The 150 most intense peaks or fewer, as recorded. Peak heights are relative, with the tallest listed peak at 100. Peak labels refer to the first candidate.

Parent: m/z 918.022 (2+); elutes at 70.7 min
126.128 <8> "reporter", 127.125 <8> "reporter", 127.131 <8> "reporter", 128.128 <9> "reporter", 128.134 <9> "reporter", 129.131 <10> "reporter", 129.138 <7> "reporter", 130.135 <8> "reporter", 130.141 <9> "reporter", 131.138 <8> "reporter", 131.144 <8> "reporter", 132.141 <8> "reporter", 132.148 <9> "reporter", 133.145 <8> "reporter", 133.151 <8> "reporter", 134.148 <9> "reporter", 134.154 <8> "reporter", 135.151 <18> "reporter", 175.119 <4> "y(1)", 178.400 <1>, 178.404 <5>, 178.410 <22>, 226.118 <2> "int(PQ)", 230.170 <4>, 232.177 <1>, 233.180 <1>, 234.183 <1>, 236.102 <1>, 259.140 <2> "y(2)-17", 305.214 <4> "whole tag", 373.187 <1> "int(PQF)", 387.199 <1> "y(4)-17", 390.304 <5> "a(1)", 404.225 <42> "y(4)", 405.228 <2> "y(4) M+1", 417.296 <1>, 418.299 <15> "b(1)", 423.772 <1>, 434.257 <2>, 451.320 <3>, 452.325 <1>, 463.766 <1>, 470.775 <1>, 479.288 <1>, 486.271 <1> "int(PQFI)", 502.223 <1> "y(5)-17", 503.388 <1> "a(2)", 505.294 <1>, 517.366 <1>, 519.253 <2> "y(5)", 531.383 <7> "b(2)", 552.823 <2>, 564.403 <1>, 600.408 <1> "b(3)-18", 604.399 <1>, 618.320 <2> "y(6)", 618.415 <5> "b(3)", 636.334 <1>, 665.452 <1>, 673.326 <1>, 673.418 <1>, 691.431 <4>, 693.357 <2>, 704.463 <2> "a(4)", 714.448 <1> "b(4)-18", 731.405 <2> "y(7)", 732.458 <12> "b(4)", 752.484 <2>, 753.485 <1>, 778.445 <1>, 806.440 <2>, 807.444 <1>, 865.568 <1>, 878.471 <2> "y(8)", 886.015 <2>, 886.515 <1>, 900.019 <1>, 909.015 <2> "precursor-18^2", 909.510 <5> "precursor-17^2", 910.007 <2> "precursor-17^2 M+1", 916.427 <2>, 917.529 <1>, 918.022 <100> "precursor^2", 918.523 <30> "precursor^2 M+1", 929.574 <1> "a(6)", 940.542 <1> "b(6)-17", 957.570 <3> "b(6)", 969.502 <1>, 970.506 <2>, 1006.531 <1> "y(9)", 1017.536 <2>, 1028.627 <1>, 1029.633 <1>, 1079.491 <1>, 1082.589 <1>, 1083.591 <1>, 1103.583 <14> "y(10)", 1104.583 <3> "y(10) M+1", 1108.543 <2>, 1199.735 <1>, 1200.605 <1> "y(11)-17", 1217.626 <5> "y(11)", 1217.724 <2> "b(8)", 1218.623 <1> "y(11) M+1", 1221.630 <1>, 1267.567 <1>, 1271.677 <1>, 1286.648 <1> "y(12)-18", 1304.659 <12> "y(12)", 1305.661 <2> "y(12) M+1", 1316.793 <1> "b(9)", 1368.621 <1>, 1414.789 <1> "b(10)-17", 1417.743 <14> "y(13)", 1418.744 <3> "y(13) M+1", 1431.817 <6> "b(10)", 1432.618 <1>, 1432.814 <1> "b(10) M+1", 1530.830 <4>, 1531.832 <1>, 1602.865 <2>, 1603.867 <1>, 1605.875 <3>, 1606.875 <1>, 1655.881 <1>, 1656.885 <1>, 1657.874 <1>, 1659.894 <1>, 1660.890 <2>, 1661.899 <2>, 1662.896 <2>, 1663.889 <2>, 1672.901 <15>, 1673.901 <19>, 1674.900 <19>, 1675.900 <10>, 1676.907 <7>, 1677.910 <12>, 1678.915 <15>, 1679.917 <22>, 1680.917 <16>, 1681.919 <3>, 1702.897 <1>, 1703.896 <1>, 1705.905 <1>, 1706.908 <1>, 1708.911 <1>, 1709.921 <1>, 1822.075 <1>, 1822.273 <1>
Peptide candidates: {"(tmtpro)-LLSNPQFIVDGATR": 0.99}
PTMs: a TMTpro tag on the N-terminus | Formula: C76[13C]7H136N20[15N]2O24 | Theoretical neutral mass: 1834.0273 Da | Bond coverage: 11 of 13 | Protein match: Calpain-1 catalytic subunit (CAPN1, P07384) | Residues: 91-104 | Species: Homo sapiens | Cleavage: one end was not made by the enzyme | Order taken from the database: G11-T13

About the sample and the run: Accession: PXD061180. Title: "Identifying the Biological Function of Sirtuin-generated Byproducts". Organism of origin: Homo sapiens. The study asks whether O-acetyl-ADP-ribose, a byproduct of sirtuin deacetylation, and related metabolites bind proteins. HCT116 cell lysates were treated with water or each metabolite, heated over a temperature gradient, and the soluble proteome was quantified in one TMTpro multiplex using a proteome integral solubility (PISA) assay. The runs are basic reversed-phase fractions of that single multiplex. Sample conditions: strain: HCT116; material: cell lysate; extract: soluble fraction after 48-58 °C heat gradient; multiplexed treatments: water control, O-acetyl-ADP-ribose, ADP-ribose, nicotinamide, NAD, AMP (1 mM each). The protease used was trypsin. The peptide ions were fragmented by HCD; the mass spectrometer was Orbitrap Fusion Lumos.